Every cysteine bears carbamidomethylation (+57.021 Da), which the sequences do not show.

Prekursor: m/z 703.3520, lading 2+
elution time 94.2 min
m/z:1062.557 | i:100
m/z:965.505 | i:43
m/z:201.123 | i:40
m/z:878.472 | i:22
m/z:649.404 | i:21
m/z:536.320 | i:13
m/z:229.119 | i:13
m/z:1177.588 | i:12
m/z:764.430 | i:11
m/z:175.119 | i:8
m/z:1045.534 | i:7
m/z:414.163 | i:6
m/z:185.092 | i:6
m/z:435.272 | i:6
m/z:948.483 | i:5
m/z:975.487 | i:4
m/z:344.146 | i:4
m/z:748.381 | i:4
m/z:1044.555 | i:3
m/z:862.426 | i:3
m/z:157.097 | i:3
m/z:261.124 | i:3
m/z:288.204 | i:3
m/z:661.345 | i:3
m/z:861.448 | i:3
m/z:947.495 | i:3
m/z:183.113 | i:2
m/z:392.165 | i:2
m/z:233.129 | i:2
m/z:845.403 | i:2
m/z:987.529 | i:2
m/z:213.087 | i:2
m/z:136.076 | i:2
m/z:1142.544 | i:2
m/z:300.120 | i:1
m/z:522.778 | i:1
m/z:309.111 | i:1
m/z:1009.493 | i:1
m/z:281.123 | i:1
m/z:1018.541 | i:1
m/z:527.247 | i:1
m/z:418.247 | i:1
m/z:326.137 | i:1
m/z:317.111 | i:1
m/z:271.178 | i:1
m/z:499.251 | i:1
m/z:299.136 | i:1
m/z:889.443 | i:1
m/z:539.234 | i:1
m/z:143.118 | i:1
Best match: DLDPSNDLTFLR (99%)
Chemical formula: C61H96N16O22
Theoretical neutral mass: 1404.6885 Da
Bonds covered: 10 of 11
Protein match: Roadblock/LAMTOR2 domain-containing protein (g.1223, A0A1B6F9X3)
Measured neutral mass: 1404.689 Da
Fragment ions: 157.10 is int. PS-CO, 175.12 is y1, 185.09 is int. PS, 201.12 is a2, 213.09 is int. DP, 229.12 is b2, 271.18 is y2-NH3, 281.12 is int. PSN-H2O, 288.20 is y2, 299.14 is int. PSN, 300.12 is int. DPS, 317.11 is int. SND, 326.14 is b3-H2O, 344.15 is b3, 414.16 is int. DPSN, 418.25 is y3-NH3, 435.27 is y3, 522.78 is y9-H2O++, 527.25 is int. PSNDL, 536.32 is y4, 649.40 is y5, 764.43 is y6, 861.45 is y7-NH3, 878.47 is y7, 947.50 is y8-H2O, 948.48 is y8-NH3, 965.51 is y8, 1044.56 is y9-H2O, 1045.53 is y9-NH3, 1062.56 is y9, 1177.59 is y10

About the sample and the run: Sample details: organism: Cuerna striata; material: spermatostyles (pooled from several males); extract: SDS-PAGE gel slice, in-gel tryptic digest; fraction: gel slice 2. Enzymatic digestion was performed using trypsin. The measurements were made on Orbitrap Fusion Lumos.